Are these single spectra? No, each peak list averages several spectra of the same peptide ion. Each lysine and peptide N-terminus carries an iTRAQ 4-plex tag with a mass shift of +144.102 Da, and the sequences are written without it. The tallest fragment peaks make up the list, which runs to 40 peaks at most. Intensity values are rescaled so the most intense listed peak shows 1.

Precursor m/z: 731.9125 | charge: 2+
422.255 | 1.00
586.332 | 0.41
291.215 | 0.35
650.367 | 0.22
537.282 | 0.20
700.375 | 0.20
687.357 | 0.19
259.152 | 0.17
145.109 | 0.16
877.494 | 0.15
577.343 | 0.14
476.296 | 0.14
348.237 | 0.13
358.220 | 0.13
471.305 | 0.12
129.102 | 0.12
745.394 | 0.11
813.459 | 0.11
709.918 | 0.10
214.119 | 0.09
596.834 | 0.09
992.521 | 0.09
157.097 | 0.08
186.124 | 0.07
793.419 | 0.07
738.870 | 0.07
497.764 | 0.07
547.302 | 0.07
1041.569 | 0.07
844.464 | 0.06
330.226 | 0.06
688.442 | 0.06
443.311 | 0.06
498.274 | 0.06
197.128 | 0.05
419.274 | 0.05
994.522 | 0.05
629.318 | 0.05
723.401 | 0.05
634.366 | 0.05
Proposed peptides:
  NVLDNILDMK 0.99
PTMs: only the fixed ones
Assignments: 145.109 -> intact tag; 259.152 -> b1; 291.215 -> y1; 330.226 -> a2; 358.220 -> b2; 422.255 -> y2; 443.311 -> a3; 471.305 -> b3; 537.282 -> y3; 586.332 -> b4; 650.367 -> y4; 700.375 -> b5; 723.401 -> p-NH3(2+); 813.459 -> b6; 877.494 -> y6; 992.521 -> y7; 1041.569 -> b8

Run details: The sample was prepared from Plasmodium falciparum. Fragment ions were generated by HCD.